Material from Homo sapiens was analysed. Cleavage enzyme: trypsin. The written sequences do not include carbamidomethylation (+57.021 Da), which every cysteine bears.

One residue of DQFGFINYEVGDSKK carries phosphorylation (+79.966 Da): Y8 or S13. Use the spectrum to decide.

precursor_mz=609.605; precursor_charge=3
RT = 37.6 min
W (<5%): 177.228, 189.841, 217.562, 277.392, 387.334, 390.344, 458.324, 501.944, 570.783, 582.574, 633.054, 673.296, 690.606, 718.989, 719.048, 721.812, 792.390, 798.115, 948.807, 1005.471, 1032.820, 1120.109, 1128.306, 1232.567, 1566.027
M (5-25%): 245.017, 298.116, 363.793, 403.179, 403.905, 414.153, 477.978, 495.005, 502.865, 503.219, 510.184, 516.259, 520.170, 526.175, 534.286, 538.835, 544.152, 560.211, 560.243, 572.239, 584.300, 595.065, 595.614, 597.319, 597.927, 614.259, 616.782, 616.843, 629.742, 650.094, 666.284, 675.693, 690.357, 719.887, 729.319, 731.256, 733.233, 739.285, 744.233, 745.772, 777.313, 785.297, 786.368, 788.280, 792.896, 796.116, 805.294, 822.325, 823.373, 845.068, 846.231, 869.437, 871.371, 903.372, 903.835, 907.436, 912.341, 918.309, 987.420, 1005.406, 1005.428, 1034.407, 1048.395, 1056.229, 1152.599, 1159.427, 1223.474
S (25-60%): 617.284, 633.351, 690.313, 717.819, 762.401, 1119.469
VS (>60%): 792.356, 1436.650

The signal assigned to y5 at 534.286, y6 at 633.351 and y7 at 762.401 is compatible with Y8 and not with S13. The site is Y8, and the peptide is written DQFGFINY(+79.97)EVGDSKK.

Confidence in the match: confident
Annotation: 792.356 = y13²⁺ | 1436.650 = y12 | 690.313 = y11²⁺ | 633.351 = y6 | 762.401 = y7 | 617.284 = y10²⁺ iso1 | 1119.469 = y9 | 534.286 = y5 | 616.782 = y10²⁺ | 560.243 = y9²⁺ | 503.219 = y8²⁺ | 987.420 = y8-H2O | 1048.395 = b8-NH3 | 1005.428 = y8 | 1232.567 = y10